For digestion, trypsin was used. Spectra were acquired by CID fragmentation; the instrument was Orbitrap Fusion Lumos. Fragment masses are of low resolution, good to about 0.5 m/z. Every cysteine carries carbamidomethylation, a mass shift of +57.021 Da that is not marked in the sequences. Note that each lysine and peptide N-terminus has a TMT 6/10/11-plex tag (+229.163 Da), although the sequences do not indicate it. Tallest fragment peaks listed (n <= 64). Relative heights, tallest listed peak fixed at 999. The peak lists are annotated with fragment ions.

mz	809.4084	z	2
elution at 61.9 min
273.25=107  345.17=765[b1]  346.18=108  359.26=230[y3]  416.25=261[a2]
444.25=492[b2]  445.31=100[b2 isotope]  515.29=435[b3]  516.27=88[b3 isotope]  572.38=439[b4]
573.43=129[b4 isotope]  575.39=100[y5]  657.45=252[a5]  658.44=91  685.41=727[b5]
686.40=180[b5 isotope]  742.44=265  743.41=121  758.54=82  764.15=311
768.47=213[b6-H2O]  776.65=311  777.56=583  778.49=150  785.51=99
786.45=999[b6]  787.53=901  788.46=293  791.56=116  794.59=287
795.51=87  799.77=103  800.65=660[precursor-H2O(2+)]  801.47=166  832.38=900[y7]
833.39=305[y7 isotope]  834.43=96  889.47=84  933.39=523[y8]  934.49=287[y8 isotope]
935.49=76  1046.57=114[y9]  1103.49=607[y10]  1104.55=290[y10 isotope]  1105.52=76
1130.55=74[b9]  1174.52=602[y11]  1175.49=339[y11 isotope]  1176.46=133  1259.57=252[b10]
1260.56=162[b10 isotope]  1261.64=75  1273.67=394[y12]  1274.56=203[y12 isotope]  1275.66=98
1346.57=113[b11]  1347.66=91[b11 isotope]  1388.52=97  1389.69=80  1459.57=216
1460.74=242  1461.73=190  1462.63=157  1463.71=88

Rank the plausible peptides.
1) DVAGLTPCSESPR, probability 0.99

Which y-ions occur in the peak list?
y3, y5, y7, y8, y9, y10, y11 and y12.

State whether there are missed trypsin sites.
No missed cleavages.